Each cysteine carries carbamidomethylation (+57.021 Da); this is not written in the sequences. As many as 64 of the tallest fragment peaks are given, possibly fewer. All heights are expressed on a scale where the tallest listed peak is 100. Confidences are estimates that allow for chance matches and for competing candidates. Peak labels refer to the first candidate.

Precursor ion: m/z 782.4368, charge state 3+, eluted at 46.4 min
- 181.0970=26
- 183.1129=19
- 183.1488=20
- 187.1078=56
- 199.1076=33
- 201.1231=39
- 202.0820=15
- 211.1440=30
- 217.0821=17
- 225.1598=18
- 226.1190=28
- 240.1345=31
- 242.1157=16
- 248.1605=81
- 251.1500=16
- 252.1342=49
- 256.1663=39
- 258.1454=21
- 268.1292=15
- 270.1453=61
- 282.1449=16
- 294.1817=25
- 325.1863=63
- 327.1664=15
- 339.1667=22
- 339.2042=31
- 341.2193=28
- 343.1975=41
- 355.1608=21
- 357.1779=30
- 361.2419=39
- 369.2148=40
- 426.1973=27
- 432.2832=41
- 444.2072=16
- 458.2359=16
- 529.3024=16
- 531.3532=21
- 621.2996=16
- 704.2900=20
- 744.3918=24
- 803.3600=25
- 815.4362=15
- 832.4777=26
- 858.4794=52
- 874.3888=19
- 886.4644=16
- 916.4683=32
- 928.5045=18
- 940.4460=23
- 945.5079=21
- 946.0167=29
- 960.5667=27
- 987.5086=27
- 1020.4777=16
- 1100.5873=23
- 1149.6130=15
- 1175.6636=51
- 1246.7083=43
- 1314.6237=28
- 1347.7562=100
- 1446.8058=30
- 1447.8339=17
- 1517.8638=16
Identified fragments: y2 = 248.1605, y3 = 361.2419, y4 = 432.2832, y5 = 531.3532, y17 2+ = 858.4794, y19 2+ = 945.5079, b3 = 256.1663, b4 = 343.1975, b4-H2O = 325.1863, y19 2+ 13C = 946.0167
Proposed peptide: GVVSLSSEVAISDAQKATAVAITK
Probability correct: 90%
Alternative assignments: none in contention
Modified residues: none; Calculated mass: 2344.2850 Da; Error: +1.5 ppm; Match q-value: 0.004; Neutral mass: 2344.289 Da; Stretches of unproven order: G1-V3, E8-A19, T23-K24

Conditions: Proteolytic enzyme: trypsin. Instrument: Q Exactive, HCD.